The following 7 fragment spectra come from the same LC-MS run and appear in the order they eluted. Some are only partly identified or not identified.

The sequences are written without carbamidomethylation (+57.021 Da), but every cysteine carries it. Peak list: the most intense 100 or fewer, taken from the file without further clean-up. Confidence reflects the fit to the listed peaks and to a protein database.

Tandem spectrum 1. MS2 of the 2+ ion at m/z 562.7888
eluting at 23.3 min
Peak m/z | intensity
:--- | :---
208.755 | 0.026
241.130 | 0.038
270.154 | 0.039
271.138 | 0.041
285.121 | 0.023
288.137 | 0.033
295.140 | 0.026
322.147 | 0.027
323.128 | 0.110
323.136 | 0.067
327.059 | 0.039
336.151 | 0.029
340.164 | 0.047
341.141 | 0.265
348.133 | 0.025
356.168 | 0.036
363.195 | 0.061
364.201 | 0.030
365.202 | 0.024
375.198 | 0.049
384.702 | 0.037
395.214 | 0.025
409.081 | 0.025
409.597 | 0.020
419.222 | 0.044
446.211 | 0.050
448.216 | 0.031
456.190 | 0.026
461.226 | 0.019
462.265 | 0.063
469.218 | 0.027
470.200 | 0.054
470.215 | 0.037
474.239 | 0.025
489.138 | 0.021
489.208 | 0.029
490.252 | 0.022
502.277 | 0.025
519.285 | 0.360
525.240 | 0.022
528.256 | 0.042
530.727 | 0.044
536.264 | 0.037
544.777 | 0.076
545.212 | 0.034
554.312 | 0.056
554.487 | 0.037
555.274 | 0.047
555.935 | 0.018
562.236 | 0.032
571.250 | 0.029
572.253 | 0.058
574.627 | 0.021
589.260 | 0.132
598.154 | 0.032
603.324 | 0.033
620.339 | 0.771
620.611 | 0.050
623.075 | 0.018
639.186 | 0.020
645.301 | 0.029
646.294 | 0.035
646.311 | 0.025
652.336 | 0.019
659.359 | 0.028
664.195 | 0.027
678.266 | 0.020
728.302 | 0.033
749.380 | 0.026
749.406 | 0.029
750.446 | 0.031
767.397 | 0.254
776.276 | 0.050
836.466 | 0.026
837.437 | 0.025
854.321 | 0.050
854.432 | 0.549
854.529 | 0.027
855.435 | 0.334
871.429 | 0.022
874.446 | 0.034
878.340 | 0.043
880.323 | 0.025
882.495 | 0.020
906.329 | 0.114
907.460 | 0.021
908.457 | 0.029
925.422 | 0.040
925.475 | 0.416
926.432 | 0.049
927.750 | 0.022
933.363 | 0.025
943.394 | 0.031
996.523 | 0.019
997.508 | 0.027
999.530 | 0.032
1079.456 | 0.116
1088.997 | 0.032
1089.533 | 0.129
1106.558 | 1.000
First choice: QAASFTGVSTR
Assignment confidence: confident, 99%
Precursor error: +0.8 ppm
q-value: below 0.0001
Residues the ladder does not order: S9-R11
Annotated peaks: 363.195 -> y3 | 462.265 -> y4 | 519.285 -> y5 | 620.339 -> y6 | 767.397 -> y7 | 854.432 -> y8 | 925.475 -> y9 | 996.523 -> y10 | 271.138 -> b3 | 749.380 -> y7-H2O | 375.198 -> y7-H2O++ | 907.460 -> y9-H2O | 908.457 -> y9-NH3 | 490.252 -> y10-NH3++ | 340.164 -> b4-H2O | 341.141 -> b4-NH3 | 589.260 -> b6-NH3 | 645.301 -> b7-H2O | 336.151 -> int. SFT | 364.201 -> y3 iso1 | 855.435 -> y8 iso1

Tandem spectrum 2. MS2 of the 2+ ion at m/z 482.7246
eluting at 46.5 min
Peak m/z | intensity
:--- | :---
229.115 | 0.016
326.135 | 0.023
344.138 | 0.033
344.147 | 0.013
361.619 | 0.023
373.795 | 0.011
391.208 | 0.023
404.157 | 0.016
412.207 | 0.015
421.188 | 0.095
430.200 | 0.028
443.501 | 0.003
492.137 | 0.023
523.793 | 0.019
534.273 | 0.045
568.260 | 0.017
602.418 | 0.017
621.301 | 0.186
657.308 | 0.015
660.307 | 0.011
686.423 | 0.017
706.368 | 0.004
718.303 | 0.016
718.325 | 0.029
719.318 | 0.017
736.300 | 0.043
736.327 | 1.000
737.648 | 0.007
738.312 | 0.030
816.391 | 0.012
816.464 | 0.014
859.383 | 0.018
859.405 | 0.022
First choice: DIDSLMDR
Assignment confidence: confident, 99%
Precursor error: +1.6 ppm
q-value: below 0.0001
Organism: Flavobacterium johnsoniae
Residues the ladder does not order: D1-I2, M6-R8
Annotated peaks: 421.188 -> y3 | 534.273 -> y4 | 621.301 -> y5 | 736.327 -> y6 | 229.115 -> b2 | 344.147 -> b3 | 404.157 -> y3-NH3 | 718.325 -> y6-H2O | 719.318 -> y6-NH3 | 326.135 -> b3-H2O

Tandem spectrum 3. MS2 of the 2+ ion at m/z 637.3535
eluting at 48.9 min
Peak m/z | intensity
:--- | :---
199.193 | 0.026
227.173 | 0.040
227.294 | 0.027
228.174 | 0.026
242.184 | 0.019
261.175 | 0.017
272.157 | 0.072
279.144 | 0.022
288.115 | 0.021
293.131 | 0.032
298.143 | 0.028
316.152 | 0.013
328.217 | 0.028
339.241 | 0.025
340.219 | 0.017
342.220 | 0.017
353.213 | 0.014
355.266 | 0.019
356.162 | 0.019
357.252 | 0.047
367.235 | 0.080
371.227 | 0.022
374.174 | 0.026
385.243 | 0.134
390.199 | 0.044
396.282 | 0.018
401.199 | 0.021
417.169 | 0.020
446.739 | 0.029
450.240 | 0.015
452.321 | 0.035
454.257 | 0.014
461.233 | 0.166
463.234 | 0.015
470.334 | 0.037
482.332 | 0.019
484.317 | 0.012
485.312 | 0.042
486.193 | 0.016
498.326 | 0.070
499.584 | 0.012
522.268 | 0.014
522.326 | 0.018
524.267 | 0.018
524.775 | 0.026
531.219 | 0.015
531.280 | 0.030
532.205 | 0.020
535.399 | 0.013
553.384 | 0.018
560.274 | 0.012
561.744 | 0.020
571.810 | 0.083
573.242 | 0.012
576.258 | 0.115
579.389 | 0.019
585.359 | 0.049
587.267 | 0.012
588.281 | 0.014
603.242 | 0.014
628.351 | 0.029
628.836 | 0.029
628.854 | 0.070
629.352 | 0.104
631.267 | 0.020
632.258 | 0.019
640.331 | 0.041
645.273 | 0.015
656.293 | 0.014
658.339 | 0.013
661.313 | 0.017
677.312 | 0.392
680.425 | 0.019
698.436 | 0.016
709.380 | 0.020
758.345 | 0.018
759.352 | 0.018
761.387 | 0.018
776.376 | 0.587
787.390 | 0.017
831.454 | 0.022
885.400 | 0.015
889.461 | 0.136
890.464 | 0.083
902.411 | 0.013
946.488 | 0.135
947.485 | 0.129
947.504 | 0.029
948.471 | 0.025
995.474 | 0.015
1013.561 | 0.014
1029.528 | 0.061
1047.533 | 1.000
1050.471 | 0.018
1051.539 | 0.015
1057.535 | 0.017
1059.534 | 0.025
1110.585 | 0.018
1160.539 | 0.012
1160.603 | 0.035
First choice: LITGIVTDAENK
Assignment confidence: confident, 99%
Precursor error: -0.1 ppm
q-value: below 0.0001
Organism: Flavobacterium johnsoniae
Residues the ladder does not order: N11-K12
Annotated peaks: 390.199 -> y3 | 461.233 -> y4 | 576.258 -> y5 | 677.312 -> y6 | 776.376 -> y7 | 889.461 -> y8 | 946.488 -> y9 | 1047.533 -> y10 | 524.267 -> y10++ | 1160.603 -> y11 | 227.173 -> b2 | 328.217 -> b3 | 385.243 -> b4 | 498.326 -> b5 | 698.436 -> b7 | 1013.561 -> b10 | 1029.528 -> y10-H2O | 571.810 -> y11-H2O++ | 367.235 -> b4-H2O | 579.389 -> b6-H2O | 680.425 -> b7-H2O | 1110.585 -> b11-NH3 | 470.334 -> a5 | 628.351 -> prec-H2O++ | 628.836 -> prec-NH3++ | 272.157 -> int. ITG | 371.227 -> int. TGIV | 890.464 -> y8 iso1 | 947.485 -> y9 iso1

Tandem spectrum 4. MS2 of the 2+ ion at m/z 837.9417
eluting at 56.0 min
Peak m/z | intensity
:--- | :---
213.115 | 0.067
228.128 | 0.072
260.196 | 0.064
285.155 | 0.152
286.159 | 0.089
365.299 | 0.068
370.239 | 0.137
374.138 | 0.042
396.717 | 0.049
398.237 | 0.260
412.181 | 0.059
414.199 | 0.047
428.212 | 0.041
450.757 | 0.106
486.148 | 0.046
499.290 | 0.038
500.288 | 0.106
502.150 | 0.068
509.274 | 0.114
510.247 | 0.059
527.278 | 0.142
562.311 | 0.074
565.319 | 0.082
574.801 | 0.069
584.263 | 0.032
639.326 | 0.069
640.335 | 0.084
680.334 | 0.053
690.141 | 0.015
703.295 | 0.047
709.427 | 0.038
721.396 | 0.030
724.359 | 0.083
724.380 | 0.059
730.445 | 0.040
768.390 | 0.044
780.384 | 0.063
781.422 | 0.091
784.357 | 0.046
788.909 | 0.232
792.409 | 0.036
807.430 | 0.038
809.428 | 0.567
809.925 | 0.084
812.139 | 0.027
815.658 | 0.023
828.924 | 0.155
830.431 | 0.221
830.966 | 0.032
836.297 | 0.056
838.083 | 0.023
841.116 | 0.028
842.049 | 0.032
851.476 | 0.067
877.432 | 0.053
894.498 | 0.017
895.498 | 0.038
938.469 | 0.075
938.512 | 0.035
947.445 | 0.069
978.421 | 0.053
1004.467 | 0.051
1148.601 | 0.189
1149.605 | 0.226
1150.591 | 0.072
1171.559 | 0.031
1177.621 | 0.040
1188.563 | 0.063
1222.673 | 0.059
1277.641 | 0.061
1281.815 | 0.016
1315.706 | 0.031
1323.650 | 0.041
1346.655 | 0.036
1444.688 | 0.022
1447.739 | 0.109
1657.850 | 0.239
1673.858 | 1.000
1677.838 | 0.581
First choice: VQGIEPINGSDAYAIK
Assignment confidence: probable, 90%
Precursor error: +3.8 ppm
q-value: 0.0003
Organism: Flavobacterium johnsoniae
Residues the ladder does not order: V1-Q2, P6-I7, G9-A14, I15-K16
Annotated peaks: 260.196 -> y2 | 938.469 -> y9 | 1148.601 -> y11 | 574.801 -> y11++ | 1277.641 -> y12 | 639.326 -> y12++ | 1447.739 -> y14 | 724.380 -> y14++ | 285.155 -> b3 | 398.237 -> b4 | 527.278 -> b5 | 851.476 -> b8 | 509.274 -> b5-H2O | 510.247 -> b5-NH3 | 499.290 -> a5 | 828.924 -> prec-H2O++ | 428.212 -> int. QGIE | 1149.605 -> y11 iso1

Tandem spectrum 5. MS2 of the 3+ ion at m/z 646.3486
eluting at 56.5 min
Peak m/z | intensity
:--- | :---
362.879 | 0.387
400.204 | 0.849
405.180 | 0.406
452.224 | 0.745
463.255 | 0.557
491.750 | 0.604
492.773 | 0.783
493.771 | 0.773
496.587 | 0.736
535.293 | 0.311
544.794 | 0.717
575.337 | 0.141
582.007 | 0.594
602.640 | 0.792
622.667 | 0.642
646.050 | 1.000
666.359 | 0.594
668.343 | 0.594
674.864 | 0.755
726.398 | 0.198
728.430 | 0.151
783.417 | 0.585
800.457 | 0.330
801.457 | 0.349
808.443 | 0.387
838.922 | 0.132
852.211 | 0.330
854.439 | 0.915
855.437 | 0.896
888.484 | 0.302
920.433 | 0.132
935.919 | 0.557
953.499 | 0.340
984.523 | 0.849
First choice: SVTTLSHQVPSPGLLSDAK
Assignment confidence: possible, 60%
Close rivals: something unlisted (possible, 40%)
Annotated peaks: 800.457 -> y8 | 984.523 -> y10 | 492.773 -> y10++ | 674.864 -> y13++ | 854.439 -> b8 | 953.499 -> b9 | 783.417 -> y8-NH3 | 666.359 -> y13-NH3++ | 452.224 -> int. SHQV | 855.437 -> b8 iso1

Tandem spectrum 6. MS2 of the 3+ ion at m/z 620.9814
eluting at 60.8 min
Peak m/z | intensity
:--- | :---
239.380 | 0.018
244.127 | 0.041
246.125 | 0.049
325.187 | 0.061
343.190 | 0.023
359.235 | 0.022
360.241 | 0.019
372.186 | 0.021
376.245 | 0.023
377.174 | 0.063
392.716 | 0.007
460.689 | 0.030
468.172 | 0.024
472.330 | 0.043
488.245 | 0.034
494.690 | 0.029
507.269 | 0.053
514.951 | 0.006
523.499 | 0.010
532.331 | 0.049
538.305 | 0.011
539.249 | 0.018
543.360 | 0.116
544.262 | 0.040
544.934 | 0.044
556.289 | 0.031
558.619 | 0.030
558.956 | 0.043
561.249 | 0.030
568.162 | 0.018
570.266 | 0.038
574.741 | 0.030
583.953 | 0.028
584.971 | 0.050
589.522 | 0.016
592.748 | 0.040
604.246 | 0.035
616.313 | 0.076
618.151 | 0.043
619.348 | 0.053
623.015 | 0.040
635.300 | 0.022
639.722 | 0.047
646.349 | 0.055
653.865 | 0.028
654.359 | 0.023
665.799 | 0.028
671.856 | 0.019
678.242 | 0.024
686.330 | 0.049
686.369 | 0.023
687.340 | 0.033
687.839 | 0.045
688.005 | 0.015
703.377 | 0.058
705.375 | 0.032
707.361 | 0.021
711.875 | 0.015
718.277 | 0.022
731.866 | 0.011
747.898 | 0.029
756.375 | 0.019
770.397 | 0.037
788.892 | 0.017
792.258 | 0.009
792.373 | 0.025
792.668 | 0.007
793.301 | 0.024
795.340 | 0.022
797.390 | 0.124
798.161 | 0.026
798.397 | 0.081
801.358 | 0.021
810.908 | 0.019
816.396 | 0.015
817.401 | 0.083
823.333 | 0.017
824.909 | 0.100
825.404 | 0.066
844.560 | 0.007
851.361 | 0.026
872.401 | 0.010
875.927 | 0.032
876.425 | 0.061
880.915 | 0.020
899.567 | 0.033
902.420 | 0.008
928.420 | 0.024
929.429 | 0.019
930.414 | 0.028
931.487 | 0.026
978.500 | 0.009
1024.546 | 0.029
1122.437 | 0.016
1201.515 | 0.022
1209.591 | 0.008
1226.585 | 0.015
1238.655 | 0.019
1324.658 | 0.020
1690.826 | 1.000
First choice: AVPDGDEYDKDIALAIR
Assignment confidence: probable, 90%
Precursor error: -2.2 ppm
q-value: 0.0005
Residues the ladder does not order: A1-V2, D4-D9, K10-I12, A13-R17
Annotated peaks: 543.360 -> y5 | 899.567 -> y8 | 797.390 -> y14++ | 1690.826 -> y15

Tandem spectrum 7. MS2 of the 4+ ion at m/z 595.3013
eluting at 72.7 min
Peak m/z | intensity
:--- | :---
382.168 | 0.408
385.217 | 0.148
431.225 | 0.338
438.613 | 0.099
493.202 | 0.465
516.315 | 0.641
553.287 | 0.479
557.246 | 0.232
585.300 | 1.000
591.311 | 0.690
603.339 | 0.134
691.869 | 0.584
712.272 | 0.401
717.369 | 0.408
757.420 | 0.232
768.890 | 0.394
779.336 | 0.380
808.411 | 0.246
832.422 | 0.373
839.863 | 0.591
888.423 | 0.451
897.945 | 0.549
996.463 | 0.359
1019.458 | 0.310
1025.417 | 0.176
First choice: VVRDDIFTSIHVDDYSLEVR
Assignment confidence: possible, 60%
Close rivals: something unlisted (possible, 40%)
Annotated peaks: 516.315 -> y4 | 603.339 -> y5 | 996.463 -> y8 | 585.300 -> b5 | 691.869 -> b12++ | 888.423 -> b15++ | 385.217 -> y3-H2O

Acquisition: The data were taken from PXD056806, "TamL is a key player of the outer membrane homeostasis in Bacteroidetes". Species: Flavobacterium johnsoniae. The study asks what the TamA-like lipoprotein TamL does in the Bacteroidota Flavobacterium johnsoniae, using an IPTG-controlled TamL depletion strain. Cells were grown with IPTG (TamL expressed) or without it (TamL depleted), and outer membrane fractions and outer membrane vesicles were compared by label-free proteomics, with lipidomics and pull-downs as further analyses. Sample details: medium: CYE medium. Proteolytic enzyme: trypsin. Run on timsTOF Pro.